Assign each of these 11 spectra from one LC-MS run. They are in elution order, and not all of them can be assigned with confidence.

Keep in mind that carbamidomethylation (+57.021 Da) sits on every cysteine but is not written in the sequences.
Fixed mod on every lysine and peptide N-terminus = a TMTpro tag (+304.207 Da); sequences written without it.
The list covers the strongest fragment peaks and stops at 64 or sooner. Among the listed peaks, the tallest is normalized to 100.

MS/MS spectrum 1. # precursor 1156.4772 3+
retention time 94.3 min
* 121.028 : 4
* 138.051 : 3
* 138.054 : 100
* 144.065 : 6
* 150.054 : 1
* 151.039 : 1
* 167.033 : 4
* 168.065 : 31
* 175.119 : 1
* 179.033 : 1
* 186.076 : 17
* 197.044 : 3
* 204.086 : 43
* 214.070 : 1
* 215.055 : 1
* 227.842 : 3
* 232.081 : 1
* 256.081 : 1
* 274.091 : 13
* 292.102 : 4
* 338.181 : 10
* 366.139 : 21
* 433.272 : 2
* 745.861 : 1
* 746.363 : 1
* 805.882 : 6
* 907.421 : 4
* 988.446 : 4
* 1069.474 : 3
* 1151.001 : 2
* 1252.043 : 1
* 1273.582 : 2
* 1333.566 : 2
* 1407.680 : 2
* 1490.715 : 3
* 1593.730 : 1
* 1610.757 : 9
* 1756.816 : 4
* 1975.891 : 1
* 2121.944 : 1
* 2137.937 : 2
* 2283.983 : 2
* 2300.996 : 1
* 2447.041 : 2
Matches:
1. QYN[Glycan:HexNAc4Hex5Fuc1NeuAc1]STGDYR [highly likely, 90%]
Fragment annotation: 138.054 [ox HexNAc fragment] | 204.086 [ox HexNAc] | 168.065 [ox HexNAc-2H2O] | 366.139 [ox HexHexNAc] | 186.076 [ox HexNAc-H2O] | 274.091 [ox NeuAc-H2O] | 338.181 [y2] | 1610.757 [Y1] | 805.882 [Y1++] | 144.065 [ox HexNAc fragment] | 1756.816 [Y1+Fuc] | 292.102 [ox NeuAc] | 907.421 [Y2++] | 988.446 [Y3++] | 1069.474 [Y4++] | 2137.937 [Y4] | 1407.680 [Y0] | 433.272 [b1] | 1975.891 [Y3] | 175.119 [y1]

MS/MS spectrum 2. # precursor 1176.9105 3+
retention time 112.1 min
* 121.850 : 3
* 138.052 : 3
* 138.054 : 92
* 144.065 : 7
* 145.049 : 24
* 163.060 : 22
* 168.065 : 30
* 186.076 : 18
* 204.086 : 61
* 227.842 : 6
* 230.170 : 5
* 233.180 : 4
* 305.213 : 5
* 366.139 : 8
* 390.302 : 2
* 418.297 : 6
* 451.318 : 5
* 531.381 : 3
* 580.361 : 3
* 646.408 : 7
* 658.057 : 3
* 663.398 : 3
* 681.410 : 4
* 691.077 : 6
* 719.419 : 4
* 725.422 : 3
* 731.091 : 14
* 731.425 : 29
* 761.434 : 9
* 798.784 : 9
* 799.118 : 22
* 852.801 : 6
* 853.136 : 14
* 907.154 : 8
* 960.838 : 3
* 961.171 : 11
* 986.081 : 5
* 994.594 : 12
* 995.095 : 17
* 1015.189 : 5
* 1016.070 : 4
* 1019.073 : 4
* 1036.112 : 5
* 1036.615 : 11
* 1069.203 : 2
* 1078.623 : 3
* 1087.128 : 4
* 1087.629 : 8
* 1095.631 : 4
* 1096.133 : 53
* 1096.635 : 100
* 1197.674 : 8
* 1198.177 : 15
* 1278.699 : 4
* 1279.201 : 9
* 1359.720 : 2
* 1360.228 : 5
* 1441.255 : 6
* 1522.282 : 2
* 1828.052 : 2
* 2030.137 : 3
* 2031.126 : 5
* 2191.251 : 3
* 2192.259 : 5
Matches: not identified

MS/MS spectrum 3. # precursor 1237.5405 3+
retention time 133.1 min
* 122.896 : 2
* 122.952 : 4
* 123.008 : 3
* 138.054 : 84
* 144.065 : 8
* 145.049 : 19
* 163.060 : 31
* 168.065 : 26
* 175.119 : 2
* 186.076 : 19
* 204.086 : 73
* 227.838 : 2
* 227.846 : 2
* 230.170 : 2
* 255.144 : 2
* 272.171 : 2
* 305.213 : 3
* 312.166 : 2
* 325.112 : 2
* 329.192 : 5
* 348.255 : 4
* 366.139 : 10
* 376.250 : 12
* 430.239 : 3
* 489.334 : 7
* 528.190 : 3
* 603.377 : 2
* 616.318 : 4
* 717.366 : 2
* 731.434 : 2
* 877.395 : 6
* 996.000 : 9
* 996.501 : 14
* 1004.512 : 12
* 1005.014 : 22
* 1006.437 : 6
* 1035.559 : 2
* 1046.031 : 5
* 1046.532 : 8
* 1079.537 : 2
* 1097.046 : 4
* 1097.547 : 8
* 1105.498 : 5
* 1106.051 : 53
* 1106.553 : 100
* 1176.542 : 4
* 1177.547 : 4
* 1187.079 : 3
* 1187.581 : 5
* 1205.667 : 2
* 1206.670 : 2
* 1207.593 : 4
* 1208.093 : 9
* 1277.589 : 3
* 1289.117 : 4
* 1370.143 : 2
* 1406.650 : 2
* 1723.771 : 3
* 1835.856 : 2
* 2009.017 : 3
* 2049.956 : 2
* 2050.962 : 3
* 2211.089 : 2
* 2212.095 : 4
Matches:
1. AIN[Glycan:HexNAc2Hex8]QTAVECTWTGPR [highly likely, 90%]
Fragment annotation: 1106.553 [Y1++ 13C] | 138.054 [ox HexNAc fragment] | 204.086 [ox HexNAc] | 1106.051 [Y1++] | 168.065 [ox HexNAc-2H2O] | 1005.014 [Y0++ 13C] | 186.076 [ox HexNAc-H2O] | 1004.512 [Y0++] | 376.250 [b1] | 366.139 [ox HexHexNAc] | 1208.093 [Y2++ 13C] | 144.065 [ox HexNAc fragment] | 489.334 [b2] | 1006.437 [y8] | 877.395 [y7] | 1105.498 [y9] | 329.192 [y3] | 1207.593 [Y2++] | 348.255 [a1] | 1177.547 [y10 13C] | 2212.095 [Y1 13C] | 616.318 [y5] | 1176.542 [y10] | 1277.589 [y11] | 305.213 [whole tag] | 430.239 [y4] | 528.190 [ox Hex2HexNAc] | 312.166 [y3-NH3] | 717.366 [y6] | 603.377 [b3] | 2211.089 [Y1] | 255.144 [y2-NH3] | 272.171 [y2] | 731.434 [b4] | 175.119 [y1]

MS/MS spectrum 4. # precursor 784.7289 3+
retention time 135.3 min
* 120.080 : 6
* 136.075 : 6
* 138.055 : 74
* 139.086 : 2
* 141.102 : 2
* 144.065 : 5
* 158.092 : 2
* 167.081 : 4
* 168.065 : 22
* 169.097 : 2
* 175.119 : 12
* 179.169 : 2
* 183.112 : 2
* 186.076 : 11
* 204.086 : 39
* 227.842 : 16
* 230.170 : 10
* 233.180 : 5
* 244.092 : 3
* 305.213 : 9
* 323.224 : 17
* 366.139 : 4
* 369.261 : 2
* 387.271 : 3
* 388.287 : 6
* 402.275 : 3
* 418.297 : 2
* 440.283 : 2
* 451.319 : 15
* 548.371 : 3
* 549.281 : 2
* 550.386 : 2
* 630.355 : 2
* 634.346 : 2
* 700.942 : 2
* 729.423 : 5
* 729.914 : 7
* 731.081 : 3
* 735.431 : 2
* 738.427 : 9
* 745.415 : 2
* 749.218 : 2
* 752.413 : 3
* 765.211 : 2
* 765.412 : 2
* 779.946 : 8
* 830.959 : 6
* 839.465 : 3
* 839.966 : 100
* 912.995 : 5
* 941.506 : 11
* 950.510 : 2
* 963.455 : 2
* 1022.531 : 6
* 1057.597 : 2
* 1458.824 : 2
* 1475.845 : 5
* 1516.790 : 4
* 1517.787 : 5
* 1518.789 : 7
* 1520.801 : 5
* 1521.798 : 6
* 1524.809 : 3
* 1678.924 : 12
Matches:
1. N[Glycan:HexNAc2Hex2Fuc1]NTIVNELVR [highly likely, 90%]
Fragment annotation: 839.966 [Y1++] | 138.055 [ox HexNAc fragment] | 204.086 [ox HexNAc] | 168.065 [ox HexNAc-2H2O] | 175.119 [y1] | 1678.924 [Y1] | 186.076 [ox HexNAc-H2O] | 941.506 [Y2++] | 738.427 [Y0++] | 305.213 [whole tag] | 1022.531 [Y3++] | 912.995 [Y1+Fuc++] | 144.065 [ox HexNAc fragment] | 1475.845 [Y0] | 729.423 [y6] | 366.139 [ox HexHexNAc] | 387.271 [y3] | 244.092 [int. NE] | 634.346 [b3] | 630.355 [y5] | 1057.597 [y9] | 158.092 [y1-NH3] | 369.261 [y3-H2O]

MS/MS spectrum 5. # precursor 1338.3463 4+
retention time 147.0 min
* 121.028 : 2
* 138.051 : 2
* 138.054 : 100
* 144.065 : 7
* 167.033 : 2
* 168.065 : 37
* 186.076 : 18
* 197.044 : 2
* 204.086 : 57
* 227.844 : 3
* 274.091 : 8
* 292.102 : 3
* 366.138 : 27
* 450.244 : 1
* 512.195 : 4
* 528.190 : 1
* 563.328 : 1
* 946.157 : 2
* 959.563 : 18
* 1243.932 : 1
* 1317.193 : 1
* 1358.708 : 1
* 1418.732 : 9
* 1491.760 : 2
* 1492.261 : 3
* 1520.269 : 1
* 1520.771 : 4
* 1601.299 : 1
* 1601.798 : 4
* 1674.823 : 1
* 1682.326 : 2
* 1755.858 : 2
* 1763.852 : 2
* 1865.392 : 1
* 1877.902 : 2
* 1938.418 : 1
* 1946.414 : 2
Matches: none found

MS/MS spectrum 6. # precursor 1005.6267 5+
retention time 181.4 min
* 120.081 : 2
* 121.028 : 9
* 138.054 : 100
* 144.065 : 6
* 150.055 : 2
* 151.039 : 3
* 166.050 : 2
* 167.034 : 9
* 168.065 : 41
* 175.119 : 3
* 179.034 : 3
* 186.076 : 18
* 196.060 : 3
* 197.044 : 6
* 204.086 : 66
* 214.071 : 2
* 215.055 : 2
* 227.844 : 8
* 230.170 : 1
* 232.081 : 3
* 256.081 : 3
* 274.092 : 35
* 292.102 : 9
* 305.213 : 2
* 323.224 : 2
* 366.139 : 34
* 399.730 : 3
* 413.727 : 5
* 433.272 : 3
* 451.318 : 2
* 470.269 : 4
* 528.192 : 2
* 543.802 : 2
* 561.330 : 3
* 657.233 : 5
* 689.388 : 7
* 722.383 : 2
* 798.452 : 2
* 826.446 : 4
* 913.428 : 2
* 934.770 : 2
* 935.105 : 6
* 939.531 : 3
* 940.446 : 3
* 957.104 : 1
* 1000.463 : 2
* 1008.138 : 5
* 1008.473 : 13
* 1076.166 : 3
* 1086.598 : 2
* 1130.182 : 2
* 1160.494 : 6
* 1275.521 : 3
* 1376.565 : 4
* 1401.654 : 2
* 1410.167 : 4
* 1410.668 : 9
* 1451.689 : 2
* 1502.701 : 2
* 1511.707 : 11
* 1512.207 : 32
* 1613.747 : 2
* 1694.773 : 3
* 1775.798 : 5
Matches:
1. QQQHLFGSNVTDCSGNFCLFR plus an N-glycan of composition HexNAc4Hex5NeuAc2 (+2204.772 Da), site not determined [highly likely, 90%]
Fragment annotation: 138.054 [ox HexNAc fragment] | 204.086 [ox HexNAc] | 168.065 [ox HexNAc-2H2O] | 274.092 [ox NeuAc-H2O] | 366.139 [ox HexHexNAc] | 1512.207 [Y1++ 13C] | 186.076 [ox HexNAc-H2O] | 1008.473 [Y1+++ 13C] | 1511.707 [Y1++] | 292.102 [ox NeuAc] | 1410.668 [Y0++ 13C] | 689.388 [b3] | 144.065 [ox HexNAc fragment] | 1160.494 [y9] | 413.727 [b4++] | 1008.138 [Y1+++] | 657.233 [ox HexHexNAcNeuAc] | 1376.565 [y11] | 826.446 [b4] | 470.269 [b5++] | 1410.167 [Y0++] | 940.446 [Y0+++] | 433.272 [b1] | 175.119 [y1] | 561.330 [b2] | 939.531 [b5] | 1275.521 [y10] | 528.192 [ox Hex2HexNAc] | 543.802 [b6++] | 722.383 [b10++] | 798.452 [a4] | 1086.598 [b6] | 913.428 [y7] | 305.213 [whole tag] | 120.081 [F immonium] | 1000.463 [y8]

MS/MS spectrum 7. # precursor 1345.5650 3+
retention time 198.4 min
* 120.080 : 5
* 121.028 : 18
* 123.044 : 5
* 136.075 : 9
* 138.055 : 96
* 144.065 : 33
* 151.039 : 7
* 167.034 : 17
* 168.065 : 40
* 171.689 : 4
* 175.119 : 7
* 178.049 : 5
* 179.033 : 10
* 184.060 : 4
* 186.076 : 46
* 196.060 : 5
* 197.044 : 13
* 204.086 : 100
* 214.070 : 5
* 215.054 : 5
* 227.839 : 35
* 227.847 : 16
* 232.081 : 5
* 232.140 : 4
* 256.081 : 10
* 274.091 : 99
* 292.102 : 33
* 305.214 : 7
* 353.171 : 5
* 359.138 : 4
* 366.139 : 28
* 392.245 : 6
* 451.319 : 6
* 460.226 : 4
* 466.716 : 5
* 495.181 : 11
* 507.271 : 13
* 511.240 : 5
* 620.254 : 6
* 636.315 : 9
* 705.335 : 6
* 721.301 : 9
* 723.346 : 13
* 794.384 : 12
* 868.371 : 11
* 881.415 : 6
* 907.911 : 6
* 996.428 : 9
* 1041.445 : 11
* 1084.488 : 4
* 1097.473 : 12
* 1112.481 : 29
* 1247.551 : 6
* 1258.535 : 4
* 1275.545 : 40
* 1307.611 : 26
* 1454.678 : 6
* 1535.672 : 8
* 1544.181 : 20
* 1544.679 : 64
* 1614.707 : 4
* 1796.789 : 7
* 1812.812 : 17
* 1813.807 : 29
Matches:
1. SDESASCAYPTCFPLTQFTCNNGR with O-linked sugar of composition HexNAc1Hex1NeuAc2 (+947.323 Da); the site is not settled [highly likely, 90%]
Fragment annotation: 204.086 [ox HexNAc] | 274.091 [ox NeuAc-H2O] | 138.055 [ox HexNAc fragment] | 1544.679 [Y0++ 13C] | 186.076 [ox HexNAc-H2O] | 168.065 [ox HexNAc-2H2O] | 1275.545 [b9] | 144.065 [ox HexNAc fragment] | 292.102 [ox NeuAc] | 1112.481 [b8] | 1813.807 [y15 13C] | 366.139 [ox HexHexNAc] | 1307.611 [y11] | 1544.181 [Y0++] | 1812.812 [y15] | 723.346 [b4] | 507.271 [b2] | 794.384 [b5] | 1097.473 [y9] | 868.371 [y7] | 1041.445 [b7] | 136.075 [Y immonium] | 996.428 [y8] | 636.315 [b3] | 721.301 [y6] | 305.214 [whole tag] | 175.119 [y1] | 705.335 [b4-H2O] | 1247.551 [a9] | 881.415 [b6] | 620.254 [y5] | 392.245 [b1] | 1454.678 [y12] | 120.080 [F immonium] | 359.138 [int. PTC] | 232.140 [y2] | 1614.707 [y13] | 460.226 [y4] | 1084.488 [a8]

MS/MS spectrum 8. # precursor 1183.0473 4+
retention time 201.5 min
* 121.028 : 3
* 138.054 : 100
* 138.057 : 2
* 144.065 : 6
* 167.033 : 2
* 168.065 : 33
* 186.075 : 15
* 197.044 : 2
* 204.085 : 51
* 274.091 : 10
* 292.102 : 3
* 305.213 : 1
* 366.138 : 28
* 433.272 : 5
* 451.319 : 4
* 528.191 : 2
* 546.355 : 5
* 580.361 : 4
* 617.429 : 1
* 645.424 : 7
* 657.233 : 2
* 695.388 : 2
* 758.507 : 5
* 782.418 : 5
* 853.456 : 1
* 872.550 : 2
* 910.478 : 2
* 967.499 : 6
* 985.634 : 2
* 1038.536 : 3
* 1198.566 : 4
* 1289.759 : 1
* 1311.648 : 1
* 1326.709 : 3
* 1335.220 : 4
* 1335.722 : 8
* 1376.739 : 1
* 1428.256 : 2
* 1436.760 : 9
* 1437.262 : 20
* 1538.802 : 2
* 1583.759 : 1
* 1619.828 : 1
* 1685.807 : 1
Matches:
1. QLVLNLTGNTLCAGGASDEK with an N-glycan of about 2060 Da, composition not settled [highly likely, 90%]
Fragment annotation: 138.054 [ox HexNAc fragment] | 204.085 [ox HexNAc] | 168.065 [ox HexNAc-2H2O] | 366.138 [ox HexHexNAc] | 1437.262 [Y1++ 13C] | 186.075 [ox HexNAc-H2O] | 274.091 [ox NeuAc-H2O] | 1436.760 [Y1++] | 1335.722 [Y0++ 13C] | 645.424 [b3] | 144.065 [ox HexNAc fragment] | 967.499 [y7] | 546.355 [b2] | 433.272 [b1] | 758.507 [b4] | 782.418 [y4] | 580.361 [y2] | 1335.220 [Y0++] | 1198.566 [y9] | 451.319 [y1] | 1038.536 [y8] | 292.102 [ox NeuAc] | 910.478 [y6] | 695.388 [y3] | 985.634 [b6] | 872.550 [b5] | 528.191 [ox Hex2HexNAc] | 657.233 [ox HexHexNAcNeuAc] | 853.456 [y5] | 1583.759 [y13] | 1311.648 [y10] | 617.429 [a3] | 305.213 [whole tag]

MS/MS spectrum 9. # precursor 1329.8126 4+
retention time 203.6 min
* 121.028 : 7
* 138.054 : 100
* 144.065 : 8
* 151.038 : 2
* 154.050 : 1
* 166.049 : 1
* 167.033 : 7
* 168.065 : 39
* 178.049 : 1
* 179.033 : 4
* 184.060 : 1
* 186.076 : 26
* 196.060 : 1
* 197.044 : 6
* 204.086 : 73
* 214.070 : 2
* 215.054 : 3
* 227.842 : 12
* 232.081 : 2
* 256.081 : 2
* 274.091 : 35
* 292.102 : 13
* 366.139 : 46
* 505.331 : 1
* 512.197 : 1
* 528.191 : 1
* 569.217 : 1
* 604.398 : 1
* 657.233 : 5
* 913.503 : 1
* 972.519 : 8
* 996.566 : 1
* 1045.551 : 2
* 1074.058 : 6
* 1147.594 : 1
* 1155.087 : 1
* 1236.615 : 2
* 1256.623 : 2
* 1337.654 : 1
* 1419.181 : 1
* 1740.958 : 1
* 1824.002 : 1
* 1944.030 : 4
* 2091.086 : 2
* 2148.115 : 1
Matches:
1. SLVTQYLN[Glycan:HexNAc7Hex7Fuc1NeuAc3]ATGNR [highly likely, 90%]
Fragment annotation: 138.054 [ox HexNAc fragment] | 204.086 [ox HexNAc] | 366.139 [ox HexHexNAc] | 168.065 [ox HexNAc-2H2O] | 274.091 [ox NeuAc-H2O] | 186.076 [ox HexNAc-H2O] | 292.102 [ox NeuAc] | 144.065 [ox HexNAc fragment] | 972.519 [Y1++] | 1074.058 [Y2++] | 657.233 [ox HexHexNAcNeuAc] | 1944.030 [Y1] | 1045.551 [Y1+Fuc++] | 1236.615 [y11] | 528.191 [ox Hex2HexNAc] | 1740.958 [Y0] | 996.566 [b6] | 604.398 [b3] | 505.331 [b2] | 512.197 [ox HexHexNAcFuc] | 1155.087 [Y3++]

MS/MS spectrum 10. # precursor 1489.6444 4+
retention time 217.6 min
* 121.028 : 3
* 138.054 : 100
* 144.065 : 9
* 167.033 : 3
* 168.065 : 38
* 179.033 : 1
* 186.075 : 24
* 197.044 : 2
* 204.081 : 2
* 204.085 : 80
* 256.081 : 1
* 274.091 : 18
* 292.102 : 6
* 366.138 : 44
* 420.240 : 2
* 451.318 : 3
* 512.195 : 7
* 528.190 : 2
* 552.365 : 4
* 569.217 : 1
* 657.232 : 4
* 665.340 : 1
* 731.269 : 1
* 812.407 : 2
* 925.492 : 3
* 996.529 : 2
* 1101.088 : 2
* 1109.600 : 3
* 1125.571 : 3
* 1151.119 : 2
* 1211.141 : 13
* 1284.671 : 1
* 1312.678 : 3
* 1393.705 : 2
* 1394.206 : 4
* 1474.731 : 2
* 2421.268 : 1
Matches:
1. DASSFLAEWQNITK plus an N-glycan near 3737 Da; its composition is open [highly likely, 90%]
Fragment annotation: 138.054 [ox HexNAc fragment] | 204.085 [ox HexNAc] | 366.138 [ox HexHexNAc] | 168.065 [ox HexNAc-2H2O] | 186.075 [ox HexNAc-H2O] | 274.091 [ox NeuAc-H2O] | 1211.141 [Y1++] | 144.065 [ox HexNAc fragment] | 512.195 [ox HexHexNAcFuc] | 292.102 [ox NeuAc] | 1394.206 [Y3++ 13C] | 657.232 [ox HexHexNAcNeuAc] | 552.365 [y2] | 1312.678 [Y2++] | 1125.571 [b8] | 451.318 [y1] | 1109.600 [Y0++] | 925.492 [b6] | 1474.731 [Y4++] | 528.190 [ox Hex2HexNAc] | 1393.705 [Y3++] | 812.407 [b5] | 420.240 [b1] | 996.529 [b7] | 2421.268 [Y1] | 665.340 [b4]

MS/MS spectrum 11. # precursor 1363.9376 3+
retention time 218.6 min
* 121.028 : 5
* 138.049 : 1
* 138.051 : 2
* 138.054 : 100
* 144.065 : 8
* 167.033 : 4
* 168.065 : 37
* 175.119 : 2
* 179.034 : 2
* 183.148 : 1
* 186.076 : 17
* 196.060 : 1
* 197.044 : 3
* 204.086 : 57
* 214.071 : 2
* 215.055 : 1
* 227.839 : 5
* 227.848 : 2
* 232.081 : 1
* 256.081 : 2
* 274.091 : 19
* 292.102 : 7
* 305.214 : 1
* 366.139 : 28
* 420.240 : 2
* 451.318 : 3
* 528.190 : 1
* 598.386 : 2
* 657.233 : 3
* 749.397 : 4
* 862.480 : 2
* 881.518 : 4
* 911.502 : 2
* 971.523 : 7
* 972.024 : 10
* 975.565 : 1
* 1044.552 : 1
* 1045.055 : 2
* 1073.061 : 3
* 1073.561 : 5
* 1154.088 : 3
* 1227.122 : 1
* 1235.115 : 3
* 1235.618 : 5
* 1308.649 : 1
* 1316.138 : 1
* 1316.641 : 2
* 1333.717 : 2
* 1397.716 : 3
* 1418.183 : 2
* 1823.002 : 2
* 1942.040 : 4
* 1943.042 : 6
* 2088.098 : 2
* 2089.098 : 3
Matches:
1. DITDLIN[Glycan:HexNAc4Hex5Fuc1NeuAc2]NTFIR [highly likely, 90%]
Fragment annotation: 138.054 [ox HexNAc fragment] | 204.086 [ox HexNAc] | 168.065 [ox HexNAc-2H2O] | 366.139 [ox HexHexNAc] | 274.091 [ox NeuAc-H2O] | 186.076 [ox HexNAc-H2O] | 972.024 [Y1++ 13C] | 144.065 [ox HexNAc fragment] | 971.523 [Y1++] | 292.102 [ox NeuAc] | 1943.042 [Y1 13C] | 1235.618 [Y4++ 13C] | 1073.561 [Y2++ 13C] | 1942.040 [Y1] | 749.397 [b4] | 2089.098 [Y1+Fuc 13C] | 1154.088 [Y3++] | 1235.115 [Y4++] | 1073.061 [Y2++] | 657.233 [ox HexHexNAcNeuAc] | 420.240 [b1] | 1045.055 [Y1+Fuc++ 13C] | 2088.098 [Y1+Fuc] | 1316.641 [Y5++ 13C] | 175.119 [y1] | 862.480 [b5] | 975.565 [b6] | 528.190 [ox Hex2HexNAc] | 1044.552 [Y1+Fuc++] | 305.214 [whole tag] | 1316.138 [Y5++]

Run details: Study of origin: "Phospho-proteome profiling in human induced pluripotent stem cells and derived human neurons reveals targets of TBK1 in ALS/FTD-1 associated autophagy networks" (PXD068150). The sample was obtained from Homo sapiens. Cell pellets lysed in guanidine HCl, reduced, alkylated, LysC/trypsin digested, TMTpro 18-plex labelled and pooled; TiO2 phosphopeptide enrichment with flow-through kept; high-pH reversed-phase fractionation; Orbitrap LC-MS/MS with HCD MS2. The sample: method: TMTpro 18-plex, Orbitrap HCD MS2. The digestion used trypsin. The data were collected using HCD fragmentation.